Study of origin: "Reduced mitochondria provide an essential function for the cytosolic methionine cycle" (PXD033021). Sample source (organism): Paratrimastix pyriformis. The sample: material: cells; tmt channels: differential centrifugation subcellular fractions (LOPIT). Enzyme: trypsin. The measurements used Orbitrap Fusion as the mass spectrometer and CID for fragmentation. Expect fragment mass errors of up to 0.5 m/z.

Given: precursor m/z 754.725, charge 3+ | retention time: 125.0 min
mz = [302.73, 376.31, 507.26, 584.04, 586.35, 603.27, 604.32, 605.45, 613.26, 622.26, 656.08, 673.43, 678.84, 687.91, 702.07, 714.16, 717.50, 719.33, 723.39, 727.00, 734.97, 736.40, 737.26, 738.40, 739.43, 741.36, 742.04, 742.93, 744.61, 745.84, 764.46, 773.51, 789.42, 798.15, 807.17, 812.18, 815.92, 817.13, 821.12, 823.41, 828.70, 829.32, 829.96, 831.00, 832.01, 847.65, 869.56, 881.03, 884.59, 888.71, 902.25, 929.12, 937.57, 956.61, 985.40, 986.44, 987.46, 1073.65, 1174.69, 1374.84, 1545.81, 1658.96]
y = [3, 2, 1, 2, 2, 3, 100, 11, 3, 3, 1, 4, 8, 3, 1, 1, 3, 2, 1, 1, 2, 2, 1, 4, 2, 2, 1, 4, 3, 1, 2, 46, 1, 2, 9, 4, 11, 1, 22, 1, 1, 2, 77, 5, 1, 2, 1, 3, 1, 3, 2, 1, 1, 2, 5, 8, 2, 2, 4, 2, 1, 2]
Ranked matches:
1) (+229.16)-MM(+15.99)LDSYSTSLNGIPMK(+229.16) [tentative, 50%]
2) (+229.16)-M(+15.99)MLDSYSTSLNGIPMK(+229.16) [tentative, 45%]
The site of the modification is ambiguous.
Peak identities, assuming the first: 604.32 [y3], 829.96 [b13++], 773.51 [b12++], 821.12 [b13-H2O++], 605.45 [y3 isotope], 678.84 [b10-H2O++], 986.44 [b6], 1174.69 [b8], 603.27 [b3-H2O], 888.71 [y6], 717.50 [y4], 302.73 [y3++], 622.26 [b9-H2O++], 687.91 [b10++], 1073.65 [b7], 736.40 [b4], 376.31 [y1], 987.46 [b6 isotope], 737.26 [b4 isotope]